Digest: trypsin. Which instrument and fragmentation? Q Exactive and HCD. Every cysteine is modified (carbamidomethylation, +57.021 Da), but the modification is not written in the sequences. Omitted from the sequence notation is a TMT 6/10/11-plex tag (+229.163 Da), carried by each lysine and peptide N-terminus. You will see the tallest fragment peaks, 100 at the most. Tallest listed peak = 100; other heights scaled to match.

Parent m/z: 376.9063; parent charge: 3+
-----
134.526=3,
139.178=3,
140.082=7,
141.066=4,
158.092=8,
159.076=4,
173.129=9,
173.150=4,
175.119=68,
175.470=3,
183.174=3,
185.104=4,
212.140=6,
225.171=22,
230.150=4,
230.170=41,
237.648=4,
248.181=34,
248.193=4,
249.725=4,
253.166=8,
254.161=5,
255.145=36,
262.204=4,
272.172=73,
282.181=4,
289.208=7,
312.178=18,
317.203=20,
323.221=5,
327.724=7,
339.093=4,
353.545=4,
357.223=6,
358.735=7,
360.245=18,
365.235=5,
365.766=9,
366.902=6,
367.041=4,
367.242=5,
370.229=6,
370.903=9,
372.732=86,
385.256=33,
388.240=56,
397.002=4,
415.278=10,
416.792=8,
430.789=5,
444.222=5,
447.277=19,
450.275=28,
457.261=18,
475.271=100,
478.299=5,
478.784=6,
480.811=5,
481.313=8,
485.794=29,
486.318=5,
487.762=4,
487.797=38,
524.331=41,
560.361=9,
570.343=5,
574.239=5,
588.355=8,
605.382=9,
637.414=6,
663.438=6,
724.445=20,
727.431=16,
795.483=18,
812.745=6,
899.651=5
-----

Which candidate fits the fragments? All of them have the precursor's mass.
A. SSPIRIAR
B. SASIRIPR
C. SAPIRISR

SASIRIPR, candidate B. The counts of b and y ions that match are 2 for A, 9 for B and 3 for C.

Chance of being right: 0.99
Peak annotations: 141.066 = AS-H2O internal, 158.092 = y1-NH3, 159.076 = AS internal, 175.119 = y1, 230.170 = whole tag, 254.161 = y2-H2O, 255.145 = y2-NH3, 272.172 = y2, 289.208 = a1, 317.203 = b1, 327.724 = y5++, 357.223 = SIR internal, 360.245 = a2, 370.229 = b2-H2O, 370.903 = prec-H2O+++, 372.732 = b5++, 385.256 = y3, 388.240 = b2, 447.277 = a3, 457.261 = b3-H2O, 475.271 = b3, 524.331 = y4-NH3, 560.361 = a4, 570.343 = b4-H2O, 588.355 = b4, 637.414 = y5-NH3, 724.445 = y6-NH3, 727.431 = b5-NH3, 795.483 = y7-NH3